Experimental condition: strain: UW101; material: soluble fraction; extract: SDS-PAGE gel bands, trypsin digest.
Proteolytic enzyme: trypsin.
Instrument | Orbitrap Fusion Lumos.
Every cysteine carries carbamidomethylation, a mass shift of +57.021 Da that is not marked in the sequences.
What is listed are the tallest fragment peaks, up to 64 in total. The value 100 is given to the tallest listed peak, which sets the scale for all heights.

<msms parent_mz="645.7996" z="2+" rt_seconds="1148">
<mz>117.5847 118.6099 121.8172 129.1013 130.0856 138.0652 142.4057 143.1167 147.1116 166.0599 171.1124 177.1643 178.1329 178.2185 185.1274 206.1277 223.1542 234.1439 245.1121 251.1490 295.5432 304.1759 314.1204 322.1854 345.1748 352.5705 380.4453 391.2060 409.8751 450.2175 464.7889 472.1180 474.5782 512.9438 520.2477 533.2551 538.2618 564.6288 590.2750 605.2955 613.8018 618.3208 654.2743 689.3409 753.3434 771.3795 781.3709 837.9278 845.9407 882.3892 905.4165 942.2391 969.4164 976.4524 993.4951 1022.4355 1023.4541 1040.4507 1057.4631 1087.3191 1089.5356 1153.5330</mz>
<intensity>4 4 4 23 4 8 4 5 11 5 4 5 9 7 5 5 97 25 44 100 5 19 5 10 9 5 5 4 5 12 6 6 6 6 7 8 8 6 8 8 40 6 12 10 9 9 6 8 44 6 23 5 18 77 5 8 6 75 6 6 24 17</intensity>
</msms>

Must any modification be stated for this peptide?
Yes, modified as follows: oxidation on M8.

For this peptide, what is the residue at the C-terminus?
It is lysine (K).

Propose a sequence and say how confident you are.
HLASEVGM[+15.9949]SESK, probability 0.99

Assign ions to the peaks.
b2 251.1490, a2 223.1542, y10-CH4SO 976.4524, y10 1040.4507, precursor-CH4SO²⁺ 613.8018, y2 234.1439, y11-CH4SO 1089.5356, y9-CH4SO 905.4165, y1-H2O 129.1013, b3-H2O 304.1759, y9 969.4164, y11 1153.5330, y6 654.2743, y4 450.2175, y1 147.1116, y7-CH4SO 689.3409, b3 322.1854, y3-H2O 345.1748, y7 753.3434, b5 538.2618, y10-H2O 1022.4355, y5-CH4SO 533.2551, y6-CH4SO 590.2750, b5-H2O 520.2477, y8 882.3892, b10 1057.4631, internal LA 185.1274, b4-H2O 391.2060, y1-NH3 130.0856

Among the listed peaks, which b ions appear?
b2, b3, b5 and b10.